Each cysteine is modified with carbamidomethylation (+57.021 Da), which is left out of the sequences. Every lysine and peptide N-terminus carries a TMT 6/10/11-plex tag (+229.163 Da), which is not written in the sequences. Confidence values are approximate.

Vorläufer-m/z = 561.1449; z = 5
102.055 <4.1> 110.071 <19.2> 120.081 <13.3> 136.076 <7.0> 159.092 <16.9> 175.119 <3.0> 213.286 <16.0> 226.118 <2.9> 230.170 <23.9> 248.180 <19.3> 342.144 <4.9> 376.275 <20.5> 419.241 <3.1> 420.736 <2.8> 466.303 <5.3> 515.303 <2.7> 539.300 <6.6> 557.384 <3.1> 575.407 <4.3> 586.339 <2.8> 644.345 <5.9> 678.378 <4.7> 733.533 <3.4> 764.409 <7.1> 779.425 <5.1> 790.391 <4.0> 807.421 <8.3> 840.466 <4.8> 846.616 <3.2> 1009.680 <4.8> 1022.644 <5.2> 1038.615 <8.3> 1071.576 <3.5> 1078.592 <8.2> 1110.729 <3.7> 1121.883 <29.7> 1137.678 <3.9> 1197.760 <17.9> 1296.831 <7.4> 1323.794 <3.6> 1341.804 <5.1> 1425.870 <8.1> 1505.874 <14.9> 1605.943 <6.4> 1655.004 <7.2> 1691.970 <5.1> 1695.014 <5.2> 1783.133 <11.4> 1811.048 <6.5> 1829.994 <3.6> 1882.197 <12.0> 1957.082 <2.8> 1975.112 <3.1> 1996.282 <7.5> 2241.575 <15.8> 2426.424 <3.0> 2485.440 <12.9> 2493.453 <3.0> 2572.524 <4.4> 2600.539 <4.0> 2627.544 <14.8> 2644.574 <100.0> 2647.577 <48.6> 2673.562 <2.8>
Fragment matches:
y1+ 376.275
y2+ 733.533
y3+ 846.616
y4+ 1009.680
y5+ 1110.729
y6+ 1197.760
y7+ 1296.831
y8+ 1425.870
y9+ 1783.133
y10+ 1882.197
b3+ 678.378
b4+ 807.421
b8+ 1505.874
b10+ 1691.970
b14+ 2426.424
b4-NH3+ 790.391
a4+ 779.425
E immonium 102.055
Y immonium 136.076
cleaved tag 230.170
Interpretation: RYEEIVKEVSTYIKK
Assignment confidence: high, 99%
Competing matches: none close
PTMs: only the fixed ones | Formula: C118[13C]16H221N25[15N]4O34 | Monoisotopic mass: 2800.6874 Da | Precursor mass error: +0.3 ppm | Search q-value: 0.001

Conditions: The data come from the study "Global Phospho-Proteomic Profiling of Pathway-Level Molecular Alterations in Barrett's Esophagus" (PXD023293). Species of origin: Homo sapiens. Sample details: material: esophageal biopsy; multiplexed: Barrett's esophagus, paired adjacent normal and non-Barrett's control biopsies. Digestion: trypsin. Spectra from Q Exactive HF-X. Where isotope peaks gave a fragment's charge, it was converted to its singly charged m/z.